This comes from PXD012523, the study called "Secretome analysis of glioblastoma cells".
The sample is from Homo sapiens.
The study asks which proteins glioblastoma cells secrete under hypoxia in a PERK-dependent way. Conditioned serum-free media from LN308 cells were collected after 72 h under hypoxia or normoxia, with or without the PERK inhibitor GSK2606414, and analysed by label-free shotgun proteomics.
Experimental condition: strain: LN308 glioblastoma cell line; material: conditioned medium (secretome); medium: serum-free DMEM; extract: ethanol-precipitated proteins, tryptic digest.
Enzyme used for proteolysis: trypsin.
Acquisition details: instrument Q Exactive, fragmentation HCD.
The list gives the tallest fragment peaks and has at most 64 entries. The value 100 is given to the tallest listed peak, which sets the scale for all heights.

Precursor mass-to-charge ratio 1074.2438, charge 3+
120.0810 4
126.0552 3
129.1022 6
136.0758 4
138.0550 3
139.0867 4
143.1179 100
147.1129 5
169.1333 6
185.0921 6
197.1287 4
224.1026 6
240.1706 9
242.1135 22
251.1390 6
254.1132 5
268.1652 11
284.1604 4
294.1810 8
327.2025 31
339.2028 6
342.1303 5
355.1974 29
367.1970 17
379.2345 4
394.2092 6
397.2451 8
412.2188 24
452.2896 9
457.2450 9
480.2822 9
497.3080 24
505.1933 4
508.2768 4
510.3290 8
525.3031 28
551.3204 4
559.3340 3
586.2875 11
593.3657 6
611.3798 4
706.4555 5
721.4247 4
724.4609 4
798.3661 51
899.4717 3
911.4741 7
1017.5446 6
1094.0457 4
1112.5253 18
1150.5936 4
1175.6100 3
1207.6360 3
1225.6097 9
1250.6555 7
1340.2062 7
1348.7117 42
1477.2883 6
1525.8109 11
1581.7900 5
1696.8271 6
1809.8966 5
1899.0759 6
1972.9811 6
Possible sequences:
#1 (cam)-LPSGLPVSLLTLYLDNNKISNIPDEYFK - 80%
#2 something else - 20%
Precursor neutral mass: 3219.710 Da
Interpreted peaks:
immonium F: 120.0810
y1-18: 129.1022
immonium Y: 136.0758
a1: 143.1179
y1: 147.1129
internal PV-28: 169.1333
internal PS: 185.0921
internal PV: 197.1287
internal PSG-18: 224.1026
a2: 240.1706
internal PSG: 242.1135
b2: 268.1652
internal PVS: 284.1604
y2: 294.1810
a3: 327.2025
internal PDE: 342.1303
b3: 355.1974
b4-18: 394.2092
internal LPVS: 397.2451
b4: 412.2188
y3: 457.2450
a5: 497.3080
internal PDEY: 505.1933
internal PVSLL: 510.3290
b5: 525.3031
internal PSGLPV: 551.3204
y4: 586.2875
internal PVSLLT: 611.3798
b7: 721.4247
y6: 798.3661
y27^3: 1017.5446
y18^2: 1094.0457
y9: 1112.5253
y19^2: 1150.5936
y10: 1225.6097
y21^2: 1250.6555
y23-17^2: 1340.2062
y23^2: 1348.7117
y26^2: 1477.2883
y27^2: 1525.8109
y13: 1581.7900
y14: 1696.8271
y15: 1809.8966
y16: 1972.9811